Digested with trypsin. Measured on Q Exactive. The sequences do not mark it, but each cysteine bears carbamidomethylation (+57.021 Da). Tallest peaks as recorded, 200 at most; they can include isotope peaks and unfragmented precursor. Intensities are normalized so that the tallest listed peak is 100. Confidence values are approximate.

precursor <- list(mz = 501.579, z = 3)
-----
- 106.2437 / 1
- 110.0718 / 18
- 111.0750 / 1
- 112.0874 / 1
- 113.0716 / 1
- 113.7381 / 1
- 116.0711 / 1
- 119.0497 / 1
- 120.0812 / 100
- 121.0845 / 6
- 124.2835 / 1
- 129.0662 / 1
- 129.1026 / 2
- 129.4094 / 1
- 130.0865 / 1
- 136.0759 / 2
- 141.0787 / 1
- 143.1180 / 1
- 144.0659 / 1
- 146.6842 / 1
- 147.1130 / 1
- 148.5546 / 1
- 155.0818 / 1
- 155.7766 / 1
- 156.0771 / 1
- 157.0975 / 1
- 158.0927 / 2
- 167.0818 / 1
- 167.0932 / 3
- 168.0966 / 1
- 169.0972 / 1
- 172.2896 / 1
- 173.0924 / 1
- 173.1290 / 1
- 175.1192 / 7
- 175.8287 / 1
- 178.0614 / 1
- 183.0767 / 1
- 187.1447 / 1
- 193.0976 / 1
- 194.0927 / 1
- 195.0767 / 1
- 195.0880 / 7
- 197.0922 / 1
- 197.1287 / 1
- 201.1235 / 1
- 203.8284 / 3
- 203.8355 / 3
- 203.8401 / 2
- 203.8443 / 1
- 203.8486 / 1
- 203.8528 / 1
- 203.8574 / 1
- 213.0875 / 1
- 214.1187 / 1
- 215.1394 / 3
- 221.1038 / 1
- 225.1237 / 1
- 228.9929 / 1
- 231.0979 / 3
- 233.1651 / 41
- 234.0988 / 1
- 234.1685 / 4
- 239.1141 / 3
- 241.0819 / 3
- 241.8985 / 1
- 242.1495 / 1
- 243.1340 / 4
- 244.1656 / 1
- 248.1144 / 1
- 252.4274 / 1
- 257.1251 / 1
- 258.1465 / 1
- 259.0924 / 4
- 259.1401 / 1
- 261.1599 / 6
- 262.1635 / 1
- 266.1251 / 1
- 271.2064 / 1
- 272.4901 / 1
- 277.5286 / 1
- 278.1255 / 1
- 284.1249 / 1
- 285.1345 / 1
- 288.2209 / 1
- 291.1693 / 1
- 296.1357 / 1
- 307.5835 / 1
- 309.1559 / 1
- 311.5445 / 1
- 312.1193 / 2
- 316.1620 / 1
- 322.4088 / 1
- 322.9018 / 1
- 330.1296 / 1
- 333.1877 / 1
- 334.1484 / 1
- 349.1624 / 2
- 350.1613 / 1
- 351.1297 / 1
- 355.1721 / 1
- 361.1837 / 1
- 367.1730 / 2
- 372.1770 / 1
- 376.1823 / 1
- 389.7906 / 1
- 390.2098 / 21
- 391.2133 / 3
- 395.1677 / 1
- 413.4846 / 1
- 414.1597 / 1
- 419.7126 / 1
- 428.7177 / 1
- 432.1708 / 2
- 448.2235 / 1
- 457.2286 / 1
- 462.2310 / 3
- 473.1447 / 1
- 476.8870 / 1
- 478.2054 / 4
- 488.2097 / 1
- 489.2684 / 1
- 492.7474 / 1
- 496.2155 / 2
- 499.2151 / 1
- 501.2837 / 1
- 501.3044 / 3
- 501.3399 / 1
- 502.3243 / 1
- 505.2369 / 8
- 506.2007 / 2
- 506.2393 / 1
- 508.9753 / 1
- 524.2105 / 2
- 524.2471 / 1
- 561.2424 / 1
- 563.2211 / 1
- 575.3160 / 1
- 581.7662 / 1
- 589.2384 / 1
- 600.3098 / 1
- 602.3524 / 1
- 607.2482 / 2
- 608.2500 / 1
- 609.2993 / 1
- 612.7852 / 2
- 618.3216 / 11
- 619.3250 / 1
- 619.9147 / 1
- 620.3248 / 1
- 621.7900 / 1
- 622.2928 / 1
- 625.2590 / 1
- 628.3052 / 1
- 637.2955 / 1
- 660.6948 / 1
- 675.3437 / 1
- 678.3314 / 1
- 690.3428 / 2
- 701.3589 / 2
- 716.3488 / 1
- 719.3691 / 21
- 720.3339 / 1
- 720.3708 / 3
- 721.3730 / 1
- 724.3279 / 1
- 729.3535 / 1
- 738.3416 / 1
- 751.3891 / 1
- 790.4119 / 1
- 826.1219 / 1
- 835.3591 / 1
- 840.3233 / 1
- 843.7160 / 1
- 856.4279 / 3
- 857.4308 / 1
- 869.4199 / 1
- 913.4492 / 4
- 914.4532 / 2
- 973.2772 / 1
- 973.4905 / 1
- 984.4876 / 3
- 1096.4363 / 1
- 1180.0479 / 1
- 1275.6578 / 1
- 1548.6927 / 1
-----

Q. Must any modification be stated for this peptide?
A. No reportable modification.

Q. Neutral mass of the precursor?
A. That works out to 1501.715 Da: (m/z − 1.00728) × 3.

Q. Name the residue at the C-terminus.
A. Arginine, symbol R.

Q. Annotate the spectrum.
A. y1 at 175.1192, y3 at 333.1877, y5 at 505.2369, y6 at 618.3216, y7 at 719.3691, y8 at 856.4279, y8(2+) at 428.7177, y9 at 913.4492, y9(2+) at 457.2286, y10 at 984.4876, y10(2+) at 492.7474, y12(2+) at 621.7900, y13(2+) at 678.3314, b2 at 261.1599, y1-17 at 158.0927, y2-17 at 259.1401, y3-17 at 316.1620, y5-17 at 488.2097, y6-18 at 600.3098, y7-18 at 701.3589, y8-18(2+) at 419.7126, y9-18(2+) at 448.2235, y12-18(2+) at 612.7852, a2 at 233.1651, internal AG at 129.0662, internal GH-28 at 167.0932, internal TI-28 at 187.1447, internal GH at 195.0880, internal TI-18 at 197.1287, internal TI at 215.1394, internal HT-18 at 221.1038, internal LE-18 at 225.1237, internal EE-28 at 231.0979, internal HT at 239.1141, internal EE-18 at 241.0819, internal LE at 243.1340, internal EE at 259.0924, internal AGH at 266.1251, internal GHT-18 at 278.1255, internal GHT at 296.1357, internal EEA-18 at 312.1193, internal EEA at 330.1296, internal AGHT at 367.1730, internal LEE at 372.1770, internal EAGH at 395.1677, imm(H) at 110.0718, imm(R-17) at 112.0874, imm(F) at 120.0812, imm(H) isotope at 111.0750, imm(F) isotope at 121.0845, internal GH-28 isotope at 168.0966, a2 isotope at 234.1685, b2 isotope at 262.1635, y5 isotope at 506.2393, y6 isotope at 619.3250, y6 2nd isotope at 620.3248, y12(2+) isotope at 622.2928, y7 isotope at 720.3708, y7 2nd isotope at 721.3730, y8 isotope at 857.4308, y9 isotope at 914.4532

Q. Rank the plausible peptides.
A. FLEEAGHTIDGGTR
Match confidence: almost certain
Competing matches: none in contention
Probably mixed in: HFM(+15.99)PSAQDLTADR [z=3] - b2 at 285.1345, y3 at 361.1837, b3 at 432.1708, y4 at 462.2310, y5 at 575.3160, y6 at 690.3428